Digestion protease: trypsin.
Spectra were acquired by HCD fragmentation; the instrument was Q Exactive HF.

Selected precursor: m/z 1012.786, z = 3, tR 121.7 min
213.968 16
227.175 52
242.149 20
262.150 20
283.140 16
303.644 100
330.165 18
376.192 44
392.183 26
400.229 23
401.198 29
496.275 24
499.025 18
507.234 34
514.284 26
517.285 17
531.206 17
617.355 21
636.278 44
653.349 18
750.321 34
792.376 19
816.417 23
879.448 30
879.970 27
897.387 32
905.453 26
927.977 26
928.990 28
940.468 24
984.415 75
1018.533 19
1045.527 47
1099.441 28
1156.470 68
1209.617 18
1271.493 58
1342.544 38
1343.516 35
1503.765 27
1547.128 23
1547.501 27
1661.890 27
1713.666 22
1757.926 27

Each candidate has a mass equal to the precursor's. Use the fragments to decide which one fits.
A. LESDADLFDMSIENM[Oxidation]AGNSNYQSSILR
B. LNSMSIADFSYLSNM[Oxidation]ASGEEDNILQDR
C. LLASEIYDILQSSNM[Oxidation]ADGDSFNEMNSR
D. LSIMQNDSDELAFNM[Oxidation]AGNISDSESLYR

Answer: C
Per candidate, the matched b and y ions number 1 for A, 0 for B, 15 for C and 0 for D.

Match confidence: almost certain, 99%
Peak annotations: 227.175 -> b2 | 242.149 -> int(LQ) | 262.150 -> y2 | 330.165 -> int(SEI) | 376.192 -> y3 | 392.183 -> int(IYD) | 496.275 -> b5-H2O | 507.234 -> y4 | 514.284 -> b5 | 636.278 -> y5 | 750.321 -> y6 | 897.387 -> y7 | 905.453 -> b8 | 984.415 -> y8 | 1018.533 -> b9 | 1099.441 -> y9 | 1156.470 -> y10 | 1271.493 -> y11 | 1342.544 -> y12 | 1713.666 -> y16-CH4SO